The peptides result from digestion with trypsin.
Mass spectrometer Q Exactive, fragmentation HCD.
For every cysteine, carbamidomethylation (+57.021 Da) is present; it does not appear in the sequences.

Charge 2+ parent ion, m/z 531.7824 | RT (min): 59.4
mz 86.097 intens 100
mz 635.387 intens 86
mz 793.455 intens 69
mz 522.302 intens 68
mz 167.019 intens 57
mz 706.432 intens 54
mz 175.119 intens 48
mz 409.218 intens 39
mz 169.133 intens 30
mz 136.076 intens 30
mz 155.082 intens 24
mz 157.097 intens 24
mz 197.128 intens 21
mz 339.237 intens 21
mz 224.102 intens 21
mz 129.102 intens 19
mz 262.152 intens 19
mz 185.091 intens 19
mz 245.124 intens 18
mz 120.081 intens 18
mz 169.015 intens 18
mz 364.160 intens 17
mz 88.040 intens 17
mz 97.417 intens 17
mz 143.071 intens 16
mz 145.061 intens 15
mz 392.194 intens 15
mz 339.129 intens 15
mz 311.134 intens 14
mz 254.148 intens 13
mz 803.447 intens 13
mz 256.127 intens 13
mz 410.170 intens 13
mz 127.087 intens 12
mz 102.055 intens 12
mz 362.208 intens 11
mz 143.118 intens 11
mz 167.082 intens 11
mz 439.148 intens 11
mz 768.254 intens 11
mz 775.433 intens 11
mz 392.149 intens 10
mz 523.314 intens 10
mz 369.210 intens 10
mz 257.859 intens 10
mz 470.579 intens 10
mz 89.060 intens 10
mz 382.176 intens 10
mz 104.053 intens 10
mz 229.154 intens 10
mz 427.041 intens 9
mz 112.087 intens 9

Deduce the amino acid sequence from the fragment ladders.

Precursor m/z 531.7824 at 2+ works out to 1061.550 Da neutral mass.

For the y series, read from the C-terminus and start from water plus a proton (19.018):
y1 175.119: +156.101 = R
y2 262.152: +87.033 = S
y3 409.218: +147.066 = F
y4 522.302: +113.084 = L/I
y5 635.387: +113.085 = L/I
y6 706.432: +71.045 = A
y7 793.455: +87.023 = S
Spacing between the final y ion and MH+: 269.10 = a gap, not read here

Sequence with mass gaps: {269.10}SALLFSR. Read L as L or I.

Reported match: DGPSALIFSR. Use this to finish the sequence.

- DGP: calculated 269.101, observed 269.10
Its calculated mass is 1061.551 Da, and the precursor gives 1061.550.

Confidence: 0.99
Peak labels: {"Imm-L/I": 86.097, "a1": 88.040, "Imm-R-NH3": 112.087, "Imm-F": 120.081, "internal-GP-CO": 127.087, "a2": 145.061, "internal-GP": 155.082, "internal-PS-CO": 157.097, "internal-PS-H2O": 167.082, "y1": 175.119, "internal-PS": 185.091, "y2-NH3": 245.124, "internal-PSA": 256.127, "y2": 262.152, "b4-H2O": 339.129, "y3-NH3": 392.194, "y3": 409.218, "b5-H2O": 410.170, "y4": 522.302, "y5": 635.387, "y6": 706.432, "y7": 793.455}